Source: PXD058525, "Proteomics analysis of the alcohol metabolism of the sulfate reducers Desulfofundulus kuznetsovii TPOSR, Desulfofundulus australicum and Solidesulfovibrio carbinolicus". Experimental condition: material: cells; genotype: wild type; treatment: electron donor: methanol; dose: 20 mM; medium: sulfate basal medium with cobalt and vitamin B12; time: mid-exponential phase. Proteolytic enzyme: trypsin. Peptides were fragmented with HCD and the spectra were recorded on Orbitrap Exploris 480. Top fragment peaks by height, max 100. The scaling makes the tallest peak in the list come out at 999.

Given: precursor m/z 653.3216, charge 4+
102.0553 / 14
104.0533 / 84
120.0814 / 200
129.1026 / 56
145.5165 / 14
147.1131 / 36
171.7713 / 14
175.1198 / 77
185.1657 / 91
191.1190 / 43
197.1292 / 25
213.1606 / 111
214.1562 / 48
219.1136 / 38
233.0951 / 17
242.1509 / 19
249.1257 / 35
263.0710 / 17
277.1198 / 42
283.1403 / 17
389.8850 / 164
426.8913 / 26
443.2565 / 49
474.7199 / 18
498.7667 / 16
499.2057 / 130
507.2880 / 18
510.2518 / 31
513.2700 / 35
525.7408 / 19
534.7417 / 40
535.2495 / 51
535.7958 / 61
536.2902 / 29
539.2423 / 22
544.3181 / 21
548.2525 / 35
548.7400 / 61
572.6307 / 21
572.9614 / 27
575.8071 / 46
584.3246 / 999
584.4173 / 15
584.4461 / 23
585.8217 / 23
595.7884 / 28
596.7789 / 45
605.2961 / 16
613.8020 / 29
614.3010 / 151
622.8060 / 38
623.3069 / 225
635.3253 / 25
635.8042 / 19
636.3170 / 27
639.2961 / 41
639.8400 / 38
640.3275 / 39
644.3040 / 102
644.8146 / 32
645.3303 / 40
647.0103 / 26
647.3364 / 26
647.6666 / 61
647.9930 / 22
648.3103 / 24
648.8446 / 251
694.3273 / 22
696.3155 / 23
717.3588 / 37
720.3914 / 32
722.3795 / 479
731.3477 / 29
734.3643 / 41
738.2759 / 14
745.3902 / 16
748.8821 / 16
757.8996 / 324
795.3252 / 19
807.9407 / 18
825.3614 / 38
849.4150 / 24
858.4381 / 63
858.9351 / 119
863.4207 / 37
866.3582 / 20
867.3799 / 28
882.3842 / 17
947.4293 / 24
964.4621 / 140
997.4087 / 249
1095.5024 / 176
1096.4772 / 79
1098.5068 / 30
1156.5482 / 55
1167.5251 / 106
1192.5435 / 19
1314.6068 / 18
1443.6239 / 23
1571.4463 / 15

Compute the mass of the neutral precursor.
First m/z − 1.00728, then × 4: 2609.257 Da.

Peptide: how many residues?
The peptide has 26 residues.

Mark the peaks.
175.1198 y_1 | 544.3181 y_5 | 443.2565 y_9++ | 507.2880 y_10++ | 535.7958 y_11++ | 584.3246 y_12++ | 389.8850 y_12+++ | 648.8446 y_13++ | 722.3795 y_14++ | 757.8996 y_15++ | 510.2518 b_5 | 639.2961 b_6 | 696.3155 b_7 | 825.3614 b_8 | 882.3842 b_9 | 997.4087 b_10 | 499.2057 b_10++ | 1096.4772 b_11 | 548.7400 b_11++ | 1167.5251 b_12 | 1443.6239 b_14 | 498.7667 y_10-NH3++ | 575.8071 y_12-NH3++ | 639.8400 y_13-H2O++ | 640.3275 y_13-NH3++ | 191.1190 internal AF-CO | 219.1136 internal AF | 249.1257 internal FE-CO | 277.1198 internal FE | 283.1403 internal PGQ | 102.0553 immonium E | 104.0533 immonium M | 120.0814 immonium F

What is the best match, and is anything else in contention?
- MAGHLEGEGDVAFEPGQGAGRPGSKR: 0.99